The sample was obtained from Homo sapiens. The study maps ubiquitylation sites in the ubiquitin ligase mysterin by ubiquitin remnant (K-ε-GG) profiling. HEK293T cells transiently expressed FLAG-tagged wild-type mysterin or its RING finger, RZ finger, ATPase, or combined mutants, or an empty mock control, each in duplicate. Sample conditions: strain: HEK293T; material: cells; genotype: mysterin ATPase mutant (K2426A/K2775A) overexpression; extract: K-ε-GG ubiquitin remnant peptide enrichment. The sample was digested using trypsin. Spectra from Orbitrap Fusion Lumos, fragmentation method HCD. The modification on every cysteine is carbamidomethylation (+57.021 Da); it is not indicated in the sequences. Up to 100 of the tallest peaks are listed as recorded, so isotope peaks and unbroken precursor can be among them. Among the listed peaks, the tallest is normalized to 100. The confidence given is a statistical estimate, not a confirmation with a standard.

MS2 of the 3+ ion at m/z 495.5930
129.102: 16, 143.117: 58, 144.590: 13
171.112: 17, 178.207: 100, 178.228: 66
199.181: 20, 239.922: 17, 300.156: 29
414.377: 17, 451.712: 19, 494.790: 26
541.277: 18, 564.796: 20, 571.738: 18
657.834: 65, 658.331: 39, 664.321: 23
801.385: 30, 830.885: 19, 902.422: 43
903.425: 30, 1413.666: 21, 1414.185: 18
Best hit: AVDALLTHCK[GG]SR (confidence 0.90)
Molecular formula: C61H105N21O20S; Explained intensity: 50%; From protein: Ribosomal L1 domain-containing protein 1 (RSL1D1, O76021); Position in protein: 39-50; Observed mass: 1483.757 Da; Stretches of unproven order: A1-V2, D3-A4, C9-R12
Peak labels: 664.321 y4, 801.385 y5, 902.422 y6, 451.712 y6 2+, 564.796 y8 2+, 657.834 y10 2+, 171.112 b2, 143.117 a2, 300.156 int. DAL, 658.331 y10 2+ iso1, 903.425 y6 iso1